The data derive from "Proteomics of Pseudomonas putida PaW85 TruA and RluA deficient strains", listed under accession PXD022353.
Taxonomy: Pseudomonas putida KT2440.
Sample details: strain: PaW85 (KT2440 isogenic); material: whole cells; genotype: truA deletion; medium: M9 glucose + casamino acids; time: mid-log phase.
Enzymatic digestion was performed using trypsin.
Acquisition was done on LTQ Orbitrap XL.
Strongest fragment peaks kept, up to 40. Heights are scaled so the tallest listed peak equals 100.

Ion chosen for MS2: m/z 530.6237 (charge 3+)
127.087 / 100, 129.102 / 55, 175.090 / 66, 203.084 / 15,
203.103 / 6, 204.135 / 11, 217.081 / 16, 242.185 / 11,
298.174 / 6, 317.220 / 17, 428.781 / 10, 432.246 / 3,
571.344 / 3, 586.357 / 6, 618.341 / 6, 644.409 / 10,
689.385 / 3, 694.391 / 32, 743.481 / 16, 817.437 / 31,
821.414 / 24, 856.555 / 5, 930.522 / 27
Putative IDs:
* AMSELKLGAASVDLGK, near certain, 99%
Modified residues: none | Chemical formula: C68H120N18O23S | Theoretical neutral mass: 1588.8494 Da | Mass error: -0.1 ppm | Share of listed intensity explained: 62% | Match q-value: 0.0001 | From protein: Glyceraldehyde-3-phosphate dehydrogenase (gapB, Q88KZ0) | Residues: 85-100 | Stretches of unproven order: A1-M2, S3-E4, L5-K6, G8-A9, S11-V12, G15-K16
Explained peaks: y1-H2O at 129.102, a2 at 175.090, b2 at 203.084, y2 at 204.135, int. SE at 217.081, int. LK at 242.185, y3 at 317.220, y4 at 432.246, y12^2 at 586.357, y6 at 618.341, y7 at 689.385, y14^2 at 694.391, y9 at 817.437, y10 at 930.522